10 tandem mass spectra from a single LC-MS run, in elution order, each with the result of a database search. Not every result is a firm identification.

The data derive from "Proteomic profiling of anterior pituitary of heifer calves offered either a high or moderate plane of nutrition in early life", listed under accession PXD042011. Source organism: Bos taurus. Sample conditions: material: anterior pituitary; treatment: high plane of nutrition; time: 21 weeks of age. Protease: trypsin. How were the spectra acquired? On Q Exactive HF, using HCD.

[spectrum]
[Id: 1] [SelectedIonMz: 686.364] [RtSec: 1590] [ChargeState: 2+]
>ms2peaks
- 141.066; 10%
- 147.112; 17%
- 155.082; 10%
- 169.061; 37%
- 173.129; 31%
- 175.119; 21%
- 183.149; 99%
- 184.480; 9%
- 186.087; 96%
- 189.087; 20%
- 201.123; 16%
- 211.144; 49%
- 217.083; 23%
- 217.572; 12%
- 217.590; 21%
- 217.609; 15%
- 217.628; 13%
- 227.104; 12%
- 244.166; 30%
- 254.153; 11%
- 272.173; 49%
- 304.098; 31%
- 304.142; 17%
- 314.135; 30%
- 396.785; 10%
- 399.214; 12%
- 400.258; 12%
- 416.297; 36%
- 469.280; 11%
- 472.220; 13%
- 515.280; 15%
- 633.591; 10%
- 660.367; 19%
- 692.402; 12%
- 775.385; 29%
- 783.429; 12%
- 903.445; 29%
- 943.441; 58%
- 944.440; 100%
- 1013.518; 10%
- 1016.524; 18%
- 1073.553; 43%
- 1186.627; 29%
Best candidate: GQLGLQDEDLRK (0.99)
Assignments:
y1: 147.112
b2-17: 169.061
b2: 186.087
y3: 416.297
b5: 469.280
y5: 660.367
y6: 775.385
y7: 903.445
y8: 1016.524
y9: 1073.553
y10: 1186.627

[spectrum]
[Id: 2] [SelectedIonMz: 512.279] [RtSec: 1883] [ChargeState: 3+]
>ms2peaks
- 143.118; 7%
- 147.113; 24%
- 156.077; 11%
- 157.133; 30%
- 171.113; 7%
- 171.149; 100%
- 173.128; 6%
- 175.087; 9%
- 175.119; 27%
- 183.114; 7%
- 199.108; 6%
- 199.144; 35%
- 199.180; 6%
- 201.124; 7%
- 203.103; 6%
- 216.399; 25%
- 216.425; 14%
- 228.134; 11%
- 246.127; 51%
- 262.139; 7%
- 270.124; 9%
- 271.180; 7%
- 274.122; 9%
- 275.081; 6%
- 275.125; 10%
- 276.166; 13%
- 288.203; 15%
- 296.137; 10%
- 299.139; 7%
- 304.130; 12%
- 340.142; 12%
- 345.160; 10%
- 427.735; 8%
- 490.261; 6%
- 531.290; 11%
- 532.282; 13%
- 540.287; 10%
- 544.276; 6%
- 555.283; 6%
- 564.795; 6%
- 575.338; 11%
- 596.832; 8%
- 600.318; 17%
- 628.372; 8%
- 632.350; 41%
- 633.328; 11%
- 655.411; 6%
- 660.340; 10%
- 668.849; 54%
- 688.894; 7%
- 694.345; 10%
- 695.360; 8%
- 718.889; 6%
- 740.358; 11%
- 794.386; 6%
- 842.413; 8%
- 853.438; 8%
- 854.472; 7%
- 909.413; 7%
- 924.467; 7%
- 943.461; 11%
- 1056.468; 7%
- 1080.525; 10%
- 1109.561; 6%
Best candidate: VVAGVANALAH(+57.02)RYH (0.55); alternatively VVAGVANALAHRYH(+57.02) (0.15)
Assignments (top candidate):
y1: 156.077
a2: 171.149
b2: 199.144
internal-VAG: 228.134
y9(2+): 555.283
y11(2+): 633.328
y12-17(2+): 660.340
y12(2+): 668.849
y5: 740.358
y6: 853.438
y9: 1109.561

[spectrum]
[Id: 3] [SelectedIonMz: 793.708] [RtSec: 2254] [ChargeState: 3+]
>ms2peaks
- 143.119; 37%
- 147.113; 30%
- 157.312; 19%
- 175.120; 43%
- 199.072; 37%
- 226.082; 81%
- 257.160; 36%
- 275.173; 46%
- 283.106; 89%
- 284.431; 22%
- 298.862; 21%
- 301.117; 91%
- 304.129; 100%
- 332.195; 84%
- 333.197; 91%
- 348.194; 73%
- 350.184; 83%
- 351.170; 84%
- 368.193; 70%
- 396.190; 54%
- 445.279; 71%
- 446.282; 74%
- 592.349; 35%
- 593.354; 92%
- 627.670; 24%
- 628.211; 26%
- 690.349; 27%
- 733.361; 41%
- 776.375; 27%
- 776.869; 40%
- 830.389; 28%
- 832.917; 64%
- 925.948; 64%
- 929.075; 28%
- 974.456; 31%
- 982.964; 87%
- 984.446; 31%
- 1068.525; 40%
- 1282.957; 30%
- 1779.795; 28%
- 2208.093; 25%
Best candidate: ENGINGELTSTDRETAEEVSAR picked at isotope +1 (0.90)
Assignments:
y1: 175.120
b2-18: 226.082
b3-18: 283.106
b3: 301.117
b4-18: 396.190
y6: 690.349
y14(2+): 776.375
y15(2+): 832.917
y17(2+): 925.948
y9-17: 974.456
y18(2+): 982.964

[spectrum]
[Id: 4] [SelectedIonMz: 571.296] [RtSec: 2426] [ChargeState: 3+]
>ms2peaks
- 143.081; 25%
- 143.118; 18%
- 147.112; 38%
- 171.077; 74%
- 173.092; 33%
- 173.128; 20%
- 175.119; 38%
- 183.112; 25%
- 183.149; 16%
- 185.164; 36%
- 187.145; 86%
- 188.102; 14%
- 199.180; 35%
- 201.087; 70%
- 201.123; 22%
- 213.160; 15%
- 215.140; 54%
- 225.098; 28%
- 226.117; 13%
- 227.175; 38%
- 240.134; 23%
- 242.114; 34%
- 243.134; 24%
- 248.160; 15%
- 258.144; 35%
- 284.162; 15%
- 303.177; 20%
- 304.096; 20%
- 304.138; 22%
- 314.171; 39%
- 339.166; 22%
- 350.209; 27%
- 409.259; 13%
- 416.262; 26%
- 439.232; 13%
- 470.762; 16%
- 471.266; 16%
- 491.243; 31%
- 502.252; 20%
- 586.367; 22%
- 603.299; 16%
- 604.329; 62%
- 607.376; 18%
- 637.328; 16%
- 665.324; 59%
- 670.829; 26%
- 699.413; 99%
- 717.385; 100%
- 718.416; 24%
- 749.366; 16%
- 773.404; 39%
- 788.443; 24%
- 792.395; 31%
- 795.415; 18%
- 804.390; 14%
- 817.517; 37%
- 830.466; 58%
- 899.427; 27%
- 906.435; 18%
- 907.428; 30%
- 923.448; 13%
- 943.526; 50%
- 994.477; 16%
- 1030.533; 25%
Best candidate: TLSHPQQMALLDQTK picked at isotope +1 (0.50); alternatively TLSHPQ(+0.98)QMALLDQTK (0.35)
Assignments (top candidate):
y1: 147.112
a2: 187.145
b2: 215.140
y2: 248.160
b3-18: 284.162
y6-18(2+): 350.209
b4: 439.232
y4: 491.243
y5: 604.329
y6-18: 699.413
y7: 788.443
b7: 792.395
b8: 923.448
b9: 994.477
y9-17: 1030.533

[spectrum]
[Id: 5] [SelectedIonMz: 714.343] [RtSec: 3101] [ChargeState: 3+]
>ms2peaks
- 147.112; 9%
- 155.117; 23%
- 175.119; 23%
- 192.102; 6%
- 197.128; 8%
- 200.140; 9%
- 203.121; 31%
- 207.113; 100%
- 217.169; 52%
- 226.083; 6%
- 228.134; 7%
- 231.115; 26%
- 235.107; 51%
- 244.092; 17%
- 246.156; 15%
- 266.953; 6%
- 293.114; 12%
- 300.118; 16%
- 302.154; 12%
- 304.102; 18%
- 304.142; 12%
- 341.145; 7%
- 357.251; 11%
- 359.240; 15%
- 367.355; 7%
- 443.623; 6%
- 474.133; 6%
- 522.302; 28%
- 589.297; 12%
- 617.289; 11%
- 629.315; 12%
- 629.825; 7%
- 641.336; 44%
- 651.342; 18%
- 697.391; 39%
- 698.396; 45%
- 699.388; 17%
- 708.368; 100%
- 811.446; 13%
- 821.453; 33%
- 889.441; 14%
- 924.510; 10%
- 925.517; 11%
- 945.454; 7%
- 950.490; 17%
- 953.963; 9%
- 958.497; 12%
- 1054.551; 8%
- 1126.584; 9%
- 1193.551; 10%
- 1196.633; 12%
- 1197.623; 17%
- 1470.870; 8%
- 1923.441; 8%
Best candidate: AYENLNDKDQELGEYLAR (0.99)
Assignments:
y1: 175.119
internal-NL-28: 200.140
a2: 207.113
internal-EN-18: 226.083
internal-NL: 228.134
b2: 235.107
internal-EN: 244.092
y2: 246.156
internal-YE: 293.114
y3: 359.240
y4: 522.302
y5: 651.342
y6: 708.368
y7: 821.453
y15(2+): 889.441
y16-17(2+): 945.454
y8: 950.490
y16(2+): 953.963

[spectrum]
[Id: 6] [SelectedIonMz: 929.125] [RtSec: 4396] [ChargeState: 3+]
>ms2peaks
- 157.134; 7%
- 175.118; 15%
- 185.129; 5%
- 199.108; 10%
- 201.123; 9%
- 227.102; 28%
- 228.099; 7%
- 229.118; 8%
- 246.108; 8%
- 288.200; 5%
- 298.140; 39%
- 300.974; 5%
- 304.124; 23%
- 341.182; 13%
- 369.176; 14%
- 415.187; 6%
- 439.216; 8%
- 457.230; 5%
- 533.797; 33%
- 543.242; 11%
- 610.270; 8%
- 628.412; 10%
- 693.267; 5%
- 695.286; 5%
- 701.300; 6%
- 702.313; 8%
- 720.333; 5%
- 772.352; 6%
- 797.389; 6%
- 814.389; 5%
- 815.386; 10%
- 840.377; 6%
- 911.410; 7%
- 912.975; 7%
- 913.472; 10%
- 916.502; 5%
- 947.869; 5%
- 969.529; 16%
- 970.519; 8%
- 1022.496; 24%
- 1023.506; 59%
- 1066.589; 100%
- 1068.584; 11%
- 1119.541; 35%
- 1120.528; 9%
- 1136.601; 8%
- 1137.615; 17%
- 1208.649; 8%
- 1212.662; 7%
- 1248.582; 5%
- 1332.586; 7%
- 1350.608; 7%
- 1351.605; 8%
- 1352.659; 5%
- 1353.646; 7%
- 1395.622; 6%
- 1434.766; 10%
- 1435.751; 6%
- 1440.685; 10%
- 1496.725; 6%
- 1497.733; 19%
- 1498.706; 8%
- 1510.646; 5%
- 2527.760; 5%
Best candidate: EVLDYSTPTTN(+0.98)GAPEAAPPEDINLIR picked at isotope +1 (0.90)
Assignments:
y1: 175.118
a2: 201.123
b2: 229.118
y2: 288.200
internal-APE: 298.140
internal-APEA: 369.176
b4-18: 439.216
b4: 457.230
y9(2+): 533.797
internal-PTTN(+0.98)GA: 543.242
y5: 628.412
y8: 969.529
y9: 1066.589
y10: 1137.615
y11: 1208.649
b13-18: 1332.586
b13: 1350.608
b13+i: 1351.605
y13: 1434.766

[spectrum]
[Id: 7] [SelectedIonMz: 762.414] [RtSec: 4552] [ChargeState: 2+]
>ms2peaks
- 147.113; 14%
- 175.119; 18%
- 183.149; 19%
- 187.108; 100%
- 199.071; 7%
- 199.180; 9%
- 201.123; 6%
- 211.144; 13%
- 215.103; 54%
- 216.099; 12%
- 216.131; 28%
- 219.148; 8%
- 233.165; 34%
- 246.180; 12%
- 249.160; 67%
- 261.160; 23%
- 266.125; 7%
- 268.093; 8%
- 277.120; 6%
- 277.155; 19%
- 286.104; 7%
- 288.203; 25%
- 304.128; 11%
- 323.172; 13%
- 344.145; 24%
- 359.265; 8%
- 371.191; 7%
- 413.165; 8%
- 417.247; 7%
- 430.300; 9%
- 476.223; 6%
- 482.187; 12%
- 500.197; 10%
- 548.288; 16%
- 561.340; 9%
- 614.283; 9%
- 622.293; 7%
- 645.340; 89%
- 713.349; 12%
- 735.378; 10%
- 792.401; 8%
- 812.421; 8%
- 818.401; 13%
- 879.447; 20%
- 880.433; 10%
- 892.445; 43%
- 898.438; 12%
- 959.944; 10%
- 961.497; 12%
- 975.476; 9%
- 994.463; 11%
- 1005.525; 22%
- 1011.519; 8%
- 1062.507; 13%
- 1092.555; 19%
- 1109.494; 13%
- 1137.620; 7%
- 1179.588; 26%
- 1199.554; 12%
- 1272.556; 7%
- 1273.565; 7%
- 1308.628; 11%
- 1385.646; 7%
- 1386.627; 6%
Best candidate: SVTFSRGSGDVAVLK picked at isotope +1 (0.80)
Assignments:
y1: 147.113
b2: 187.108
y3: 359.265
y4: 430.300
b7: 735.378
b10: 994.463

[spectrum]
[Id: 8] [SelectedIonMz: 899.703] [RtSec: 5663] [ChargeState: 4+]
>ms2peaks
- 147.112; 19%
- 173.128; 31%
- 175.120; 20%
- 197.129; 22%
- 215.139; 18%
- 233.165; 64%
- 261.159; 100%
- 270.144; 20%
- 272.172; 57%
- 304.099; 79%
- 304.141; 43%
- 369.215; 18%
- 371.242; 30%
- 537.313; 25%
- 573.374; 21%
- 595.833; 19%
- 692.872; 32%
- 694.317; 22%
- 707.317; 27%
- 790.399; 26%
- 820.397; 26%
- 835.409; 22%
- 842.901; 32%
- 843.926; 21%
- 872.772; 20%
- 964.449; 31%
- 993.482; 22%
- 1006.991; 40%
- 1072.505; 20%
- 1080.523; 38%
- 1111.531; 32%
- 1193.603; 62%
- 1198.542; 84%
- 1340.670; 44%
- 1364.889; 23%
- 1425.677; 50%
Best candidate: LSSVEQADHILFLEGGTIIEAGTHQQLMTNEGR picked at isotope +1 (0.90)
Assignments:
a2: 173.128
y1: 175.120
b3-18: 270.144
b4-18: 369.215
y6: 707.317
y7: 820.397
y15(2+): 842.901
y19(2+): 1006.991
b10: 1080.523
b11: 1193.603
b12: 1340.670
y13-17: 1425.677

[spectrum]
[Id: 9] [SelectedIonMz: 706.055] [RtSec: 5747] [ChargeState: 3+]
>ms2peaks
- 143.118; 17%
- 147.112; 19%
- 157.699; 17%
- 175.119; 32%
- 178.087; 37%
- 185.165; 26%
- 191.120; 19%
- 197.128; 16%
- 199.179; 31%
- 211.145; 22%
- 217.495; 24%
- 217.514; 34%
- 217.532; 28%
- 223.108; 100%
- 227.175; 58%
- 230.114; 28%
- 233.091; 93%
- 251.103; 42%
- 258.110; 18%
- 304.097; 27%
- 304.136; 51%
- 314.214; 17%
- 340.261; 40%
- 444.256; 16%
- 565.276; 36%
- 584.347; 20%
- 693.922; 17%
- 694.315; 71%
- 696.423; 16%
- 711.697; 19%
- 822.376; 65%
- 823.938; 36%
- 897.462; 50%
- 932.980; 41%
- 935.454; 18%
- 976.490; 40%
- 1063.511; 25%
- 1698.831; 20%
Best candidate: LLLLQTQLEQLQEENFR picked at isotope +1 (0.99)
Assignments:
y1: 175.119
a2: 199.179
b2: 227.175
b3: 340.261
y4: 565.276
y5: 694.315
y6: 822.376
y7: 935.454
y8: 1063.511

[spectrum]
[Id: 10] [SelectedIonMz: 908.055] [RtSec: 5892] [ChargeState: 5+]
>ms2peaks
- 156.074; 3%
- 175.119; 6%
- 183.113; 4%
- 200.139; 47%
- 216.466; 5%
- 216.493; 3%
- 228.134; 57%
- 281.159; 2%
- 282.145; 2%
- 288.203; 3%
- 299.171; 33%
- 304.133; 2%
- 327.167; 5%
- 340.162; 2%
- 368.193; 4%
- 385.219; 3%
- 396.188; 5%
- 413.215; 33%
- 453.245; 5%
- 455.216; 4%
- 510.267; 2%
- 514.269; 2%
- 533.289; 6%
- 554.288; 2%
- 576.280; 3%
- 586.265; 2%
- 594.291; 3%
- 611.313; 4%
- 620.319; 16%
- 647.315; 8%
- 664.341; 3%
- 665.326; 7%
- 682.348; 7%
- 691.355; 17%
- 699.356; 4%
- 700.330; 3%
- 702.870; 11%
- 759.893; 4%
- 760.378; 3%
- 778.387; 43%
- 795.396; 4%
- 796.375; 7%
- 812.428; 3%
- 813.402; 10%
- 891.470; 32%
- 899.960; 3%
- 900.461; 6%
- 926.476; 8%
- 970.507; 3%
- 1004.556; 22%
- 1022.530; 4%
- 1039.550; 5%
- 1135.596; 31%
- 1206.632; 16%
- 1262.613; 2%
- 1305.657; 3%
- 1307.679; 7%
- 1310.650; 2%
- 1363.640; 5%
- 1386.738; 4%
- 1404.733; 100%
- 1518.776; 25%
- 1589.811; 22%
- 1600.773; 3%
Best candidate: FYQFLSQARDLQNWISGIGGMVSSQELAEDLTGTEIMIER picked at isotope +3 (0.45)
Assignments:
y1: 175.119
b4: 586.265
b5: 699.356
y7: 891.470